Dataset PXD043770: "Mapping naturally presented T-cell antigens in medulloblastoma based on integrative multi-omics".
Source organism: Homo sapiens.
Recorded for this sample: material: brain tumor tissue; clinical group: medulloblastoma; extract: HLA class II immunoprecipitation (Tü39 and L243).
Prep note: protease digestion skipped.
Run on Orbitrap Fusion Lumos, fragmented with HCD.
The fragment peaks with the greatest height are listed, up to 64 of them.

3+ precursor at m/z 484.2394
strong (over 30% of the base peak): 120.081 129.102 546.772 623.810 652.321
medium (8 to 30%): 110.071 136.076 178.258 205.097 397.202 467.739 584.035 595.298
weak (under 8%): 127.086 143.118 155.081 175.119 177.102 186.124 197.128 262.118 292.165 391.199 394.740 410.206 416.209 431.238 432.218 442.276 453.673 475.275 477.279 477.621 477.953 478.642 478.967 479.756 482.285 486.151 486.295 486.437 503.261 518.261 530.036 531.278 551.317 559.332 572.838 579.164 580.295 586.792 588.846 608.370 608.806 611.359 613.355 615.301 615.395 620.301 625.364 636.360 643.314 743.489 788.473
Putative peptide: FGGPGTASRPSSSRS 0.99
Modifications: none
Elemental formula: C59H95N21O22
Theoretical neutral mass: 1449.6961 Da
Error: +0.2 ppm
Cleavages seen: 8 of 14
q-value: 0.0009
From protein: Vimentin (VIM, P08670)
Measured neutral mass: 1449.696 Da
Stretches of unproven order: S8-R9, P10-S15
Peak identities: 120.081 is F immonium | 127.086 is int GP-28 | 155.081 is int GP | 177.102 is a2 | 205.097 is b2 | 262.118 is b3 | 397.202 is y12^3 | 416.209 is b9^2 | 432.218 is y8^2 | 467.739 is y9^2 | 518.261 is y10^2 | 546.772 is y11^2 | 595.298 is y12^2 | 615.301 is y13-17^2 | 620.301 is y6 | 623.810 is y13^2 | 643.314 is y14-18^2 | 652.321 is y14^2